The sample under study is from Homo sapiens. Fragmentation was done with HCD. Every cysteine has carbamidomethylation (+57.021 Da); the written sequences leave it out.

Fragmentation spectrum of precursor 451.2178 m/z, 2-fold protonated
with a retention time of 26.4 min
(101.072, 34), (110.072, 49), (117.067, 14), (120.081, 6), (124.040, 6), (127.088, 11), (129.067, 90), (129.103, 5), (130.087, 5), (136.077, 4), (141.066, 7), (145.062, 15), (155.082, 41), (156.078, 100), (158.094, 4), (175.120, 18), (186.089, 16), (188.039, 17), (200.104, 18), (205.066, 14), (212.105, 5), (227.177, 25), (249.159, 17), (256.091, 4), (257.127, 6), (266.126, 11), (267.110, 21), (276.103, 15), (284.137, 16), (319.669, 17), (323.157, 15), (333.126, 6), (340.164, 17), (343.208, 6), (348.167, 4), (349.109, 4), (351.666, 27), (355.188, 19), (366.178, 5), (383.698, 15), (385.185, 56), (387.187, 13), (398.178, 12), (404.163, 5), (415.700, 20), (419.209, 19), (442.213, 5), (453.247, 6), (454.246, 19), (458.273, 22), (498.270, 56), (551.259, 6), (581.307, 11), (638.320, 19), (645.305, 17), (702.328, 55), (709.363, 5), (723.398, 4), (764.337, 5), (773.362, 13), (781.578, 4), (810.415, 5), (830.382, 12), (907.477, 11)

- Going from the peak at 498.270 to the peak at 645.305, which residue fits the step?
  Peak-to-peak difference 147.035; matches methionine (M) with oxidation, residue mass 147.035.

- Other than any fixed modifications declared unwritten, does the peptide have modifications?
  Yes, oxidation on M5.

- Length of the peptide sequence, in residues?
  9 amino acid residues.

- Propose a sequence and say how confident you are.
  AGAGM(ox)ITQH
Conf.: 99%

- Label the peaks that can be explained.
  101.072 is a(2); 110.072 is immonium H; 129.067 is b(2); 156.078 is y(1); 186.089 is int GAG; 200.104 is b(3); 205.066 is int GM(ox); 257.127 is b(4); 266.126 is y(2)-18; 267.110 is y(2)-17; 276.103 is int AGM(ox); 284.137 is y(2); 319.669 is y(6)-64^2; 323.157 is y(5)^2; 333.126 is int GAGM(ox); 340.164 is b(5)-64; 351.666 is y(6)^2; 355.188 is y(7)-64^2; 383.698 is y(8)-64^2; 385.185 is y(3); 387.187 is y(7)^2; 404.163 is b(5); 415.700 is y(8)^2; 442.213 is precursor-18^2; 453.247 is b(6)-64; 498.270 is y(4); 581.307 is y(5)-64; 645.305 is y(5); 702.328 is y(6); 709.363 is y(7)-64; 773.362 is y(7); 830.382 is y(8)

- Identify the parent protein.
  SAFB-like transcription modulator (SLTM, Q9NWH9), residues 989 to 997.

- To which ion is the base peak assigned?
  Assignment for m/z 156.078: y(1), i.e. the last residue (H), charge 1+.

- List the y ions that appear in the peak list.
  y1, y2, y3, y4, y5, y6, y7 and y8.